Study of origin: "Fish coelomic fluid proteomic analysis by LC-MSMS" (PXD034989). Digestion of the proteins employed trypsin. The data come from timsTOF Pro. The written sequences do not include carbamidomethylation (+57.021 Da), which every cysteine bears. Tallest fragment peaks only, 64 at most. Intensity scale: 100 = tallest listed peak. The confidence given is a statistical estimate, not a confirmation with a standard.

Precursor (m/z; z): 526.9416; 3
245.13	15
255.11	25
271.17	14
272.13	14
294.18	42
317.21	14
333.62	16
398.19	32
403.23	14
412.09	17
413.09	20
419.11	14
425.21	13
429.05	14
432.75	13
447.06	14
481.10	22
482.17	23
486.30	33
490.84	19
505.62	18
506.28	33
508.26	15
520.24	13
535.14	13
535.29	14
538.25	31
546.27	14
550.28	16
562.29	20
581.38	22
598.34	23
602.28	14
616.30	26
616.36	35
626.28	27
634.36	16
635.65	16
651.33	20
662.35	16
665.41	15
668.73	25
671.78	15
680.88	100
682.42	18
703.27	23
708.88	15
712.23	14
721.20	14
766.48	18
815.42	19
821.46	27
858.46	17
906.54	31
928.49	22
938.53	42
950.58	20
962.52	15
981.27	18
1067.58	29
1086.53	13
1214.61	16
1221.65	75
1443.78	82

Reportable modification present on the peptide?
Yes. Mods: oxidation on M2.

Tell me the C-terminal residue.
The residue is lysine (K).

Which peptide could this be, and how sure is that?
{"AM(ox)ELRPTLIEDFK": "99%"}

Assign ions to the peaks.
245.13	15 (none)
255.11	25 (none)
271.17	14 (none)
272.13	14 (none)
294.18	42 (y2)
317.21	14 (none)
333.62	16 (none)
398.19	32 (none)
403.23	14 (none)
412.09	17 (none)
413.09	20 (none)
419.11	14 (none)
425.21	13 (none)
429.05	14 (none)
432.75	13 (none)
447.06	14 (none)
481.10	22 (none)
482.17	23 (none)
486.30	33 (none)
490.84	19 (none)
505.62	18 (precursor-CH4SO(3+))
506.28	33 (none)
508.26	15 (none)
520.24	13 (y4-H2O)
535.14	13 (none)
535.29	14 (none)
538.25	31 (y4)
546.27	14 (M(ox)ELR internal)
550.28	16 (none)
562.29	20 (none)
581.38	22 (none)
598.34	23 (none)
602.28	14 (none)
616.30	26 (none)
616.36	35 (y10(2+))
626.28	27 (none)
634.36	16 (none)
635.65	16 (none)
651.33	20 (y5)
662.35	16 (none)
665.41	15 (none)
668.73	25 (none)
671.78	15 (none)
680.88	100 (y11(2+))
682.42	18 (none)
703.27	23 (none)
708.88	15 (none)
712.23	14 (none)
721.20	14 (none)
766.48	18 (none)
815.42	19 (b7)
821.46	27 (none)
858.46	17 (none)
906.54	31 (none)
928.49	22 (b8)
938.53	42 (none)
950.58	20 (none)
962.52	15 (y8)
981.27	18 (none)
1067.58	29 (none)
1086.53	13 (none)
1214.61	16 (none)
1221.65	75 (b11-CH4SO)
1443.78	82 (y12-CH4SO)